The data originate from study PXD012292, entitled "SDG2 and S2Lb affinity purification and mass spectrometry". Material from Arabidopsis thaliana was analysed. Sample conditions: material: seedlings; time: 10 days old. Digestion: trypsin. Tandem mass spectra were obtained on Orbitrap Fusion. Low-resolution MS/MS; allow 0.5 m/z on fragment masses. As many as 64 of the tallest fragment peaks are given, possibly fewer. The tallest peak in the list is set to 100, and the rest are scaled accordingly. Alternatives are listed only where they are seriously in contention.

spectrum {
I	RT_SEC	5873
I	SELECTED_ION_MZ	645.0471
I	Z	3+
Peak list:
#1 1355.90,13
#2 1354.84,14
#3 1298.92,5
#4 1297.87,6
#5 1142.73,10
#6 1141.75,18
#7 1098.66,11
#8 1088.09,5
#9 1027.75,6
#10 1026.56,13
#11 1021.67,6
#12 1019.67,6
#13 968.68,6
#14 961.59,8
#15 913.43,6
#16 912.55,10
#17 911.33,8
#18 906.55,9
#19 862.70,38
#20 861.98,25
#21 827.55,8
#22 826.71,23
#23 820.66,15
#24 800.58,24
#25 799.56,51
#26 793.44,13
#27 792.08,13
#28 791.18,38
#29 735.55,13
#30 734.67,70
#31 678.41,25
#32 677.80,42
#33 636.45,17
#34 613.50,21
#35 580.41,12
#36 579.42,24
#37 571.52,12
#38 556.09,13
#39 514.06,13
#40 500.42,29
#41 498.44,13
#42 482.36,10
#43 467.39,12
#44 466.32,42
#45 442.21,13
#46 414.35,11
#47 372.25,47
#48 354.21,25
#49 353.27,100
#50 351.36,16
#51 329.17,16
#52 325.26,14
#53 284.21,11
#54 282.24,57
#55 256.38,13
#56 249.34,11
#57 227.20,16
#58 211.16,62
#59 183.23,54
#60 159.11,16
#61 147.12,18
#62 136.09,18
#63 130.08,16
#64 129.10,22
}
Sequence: [Delta:H(2)C(2)]-LAAAILGGVDNIWIKPGAK
Confidence: fairly confident
Mass error: -0.1 ppm
Neutral mass: 1932.119 Da
Ion assignments:
  129.10 y1-H2O
  147.12 y1
  159.11 Imm-W
  183.23 a2
  211.16 b2
  282.24 b3
  325.26 a4
  353.27 b4
  372.25 y4
  414.35 y11³⁺
  466.32 b5
  467.39 b5 M+1
  482.36 y5-H2O
  500.42 y5
  514.06 y9²⁺
  571.52 y10²⁺
  579.42 b6
  580.41 b6 M+1
  613.50 y6
  636.45 b7
  677.80 y13²⁺
  734.67 y14²⁺
  791.18 y15²⁺
  799.56 y7
  800.58 y7 M+1
  826.71 y16²⁺
  861.98 y17²⁺
  912.55 y8
  913.43 y8 M+1
  1021.67 b11
  1026.56 y9
  1027.75 y9 M+1
  1141.75 y10
  1142.73 y10 M+1
  1297.87 y12
  1298.92 y12 M+1
  1354.84 y13
  1355.90 y13 M+1